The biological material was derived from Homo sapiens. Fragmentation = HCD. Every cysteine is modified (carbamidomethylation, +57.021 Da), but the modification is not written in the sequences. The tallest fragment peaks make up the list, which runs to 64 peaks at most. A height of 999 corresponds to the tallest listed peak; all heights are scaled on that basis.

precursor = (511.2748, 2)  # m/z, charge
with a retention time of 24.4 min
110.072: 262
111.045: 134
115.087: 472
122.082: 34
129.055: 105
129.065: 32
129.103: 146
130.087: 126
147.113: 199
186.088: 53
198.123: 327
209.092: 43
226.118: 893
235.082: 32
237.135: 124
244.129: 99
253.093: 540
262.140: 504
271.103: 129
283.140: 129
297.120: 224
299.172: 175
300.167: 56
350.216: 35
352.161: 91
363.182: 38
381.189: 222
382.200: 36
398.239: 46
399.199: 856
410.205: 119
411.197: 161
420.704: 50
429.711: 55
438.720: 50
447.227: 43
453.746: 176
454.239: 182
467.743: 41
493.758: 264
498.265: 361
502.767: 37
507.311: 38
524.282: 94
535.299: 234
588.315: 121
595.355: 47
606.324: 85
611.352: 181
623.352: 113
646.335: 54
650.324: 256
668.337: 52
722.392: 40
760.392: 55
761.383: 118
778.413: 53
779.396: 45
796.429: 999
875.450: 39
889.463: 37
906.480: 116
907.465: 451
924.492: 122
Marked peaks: 110.072: imm H, 129.103: y1-H2O, 130.087: y1-NH3, 147.113: y1, 186.088: int. QG, 198.123: a2, 209.092: b2-NH3, 226.118: b2, 237.135: int. VH, 244.129: y2-H2O, 253.093: int. HD, 262.140: y2, 283.140: b3, 299.172: int. GQL, 350.216: int. LVH, 352.161: int. VHD, 381.189: y3-H2O, 398.239: int. GQLV, 399.199: y3, 411.197: b4, 429.711: b8-NH3++, 453.746: y8-H2O++, 454.239: y8-NH3++, 498.265: y4, 502.767: p-NH3++, 524.282: b5, 595.355: a6, 606.324: b6-NH3, 611.352: y5, 623.352: b6, 722.392: y6-NH3, 778.413: y7-H2O, 779.396: y7-NH3, 796.429: y7, 906.480: y8-H2O, 907.465: y8-NH3, 924.492: y8
Assignment: PQGQLVHDK
Match probability: 0.99
Formula: C44H72N14O14
Bonds covered: 8 of 8
Source protein: Carbonyl reductase [NADPH] 3 (CBR3, O75828)
Protein positions: 264-272
Protein's organism: Homo sapiens
Observed mass: 1020.535 Da
Residues the ladder does not order: none